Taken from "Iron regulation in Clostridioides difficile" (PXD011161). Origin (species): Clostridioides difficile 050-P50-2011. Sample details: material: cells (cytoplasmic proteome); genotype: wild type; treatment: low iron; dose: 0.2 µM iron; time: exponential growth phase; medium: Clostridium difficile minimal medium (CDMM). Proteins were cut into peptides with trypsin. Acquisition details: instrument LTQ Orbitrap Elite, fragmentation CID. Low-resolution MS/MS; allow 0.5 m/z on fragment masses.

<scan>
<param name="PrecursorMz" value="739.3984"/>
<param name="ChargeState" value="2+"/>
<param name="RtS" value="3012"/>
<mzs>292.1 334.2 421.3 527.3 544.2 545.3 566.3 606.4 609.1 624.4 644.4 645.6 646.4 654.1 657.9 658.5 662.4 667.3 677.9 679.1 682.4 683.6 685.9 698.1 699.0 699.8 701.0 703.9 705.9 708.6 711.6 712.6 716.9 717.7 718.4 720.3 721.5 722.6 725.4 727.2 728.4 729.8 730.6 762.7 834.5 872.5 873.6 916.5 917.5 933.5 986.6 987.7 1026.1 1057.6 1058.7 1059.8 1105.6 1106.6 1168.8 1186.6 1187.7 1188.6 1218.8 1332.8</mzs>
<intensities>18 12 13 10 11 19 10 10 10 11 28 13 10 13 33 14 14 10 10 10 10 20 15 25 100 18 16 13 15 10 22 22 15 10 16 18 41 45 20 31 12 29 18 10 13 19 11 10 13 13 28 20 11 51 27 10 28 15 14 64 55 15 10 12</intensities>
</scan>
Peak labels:
| m/z | ion |
|---|---|
| 292.1 | b2 |
| 421.3 | b3 |
| 527.3 | y5-H2O |
| 545.3 | y5 |
| 606.4 | b5 |
| 644.4 | y6 |
| 645.6 | y6 isotope |
| 657.9 | y12++ |
| 718.4 | b6-NH3 |
| 725.4 | y7-H2O |
| 834.5 | b7 |
| 872.5 | y8 |
| 873.6 | y8 isotope |
| 916.5 | b8-NH3 |
| 933.5 | b8 |
| 986.6 | y9 |
| 987.7 | y9 isotope |
| 1057.6 | y10 |
| 1058.7 | y10 isotope |
| 1105.6 | b10 |
| 1106.6 | b10 isotope |
| 1186.6 | y11 |
| 1187.7 | y11 isotope |
Match: YKEANEVVGDIIK
Confidence: 99%
Calculated monoisotopic mass: 1476.7824 Da; Precursor mass error: -0.1 ppm; Backbone bonds with an ion: 8 of 12; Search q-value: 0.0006; Measured neutral mass: 1476.782 Da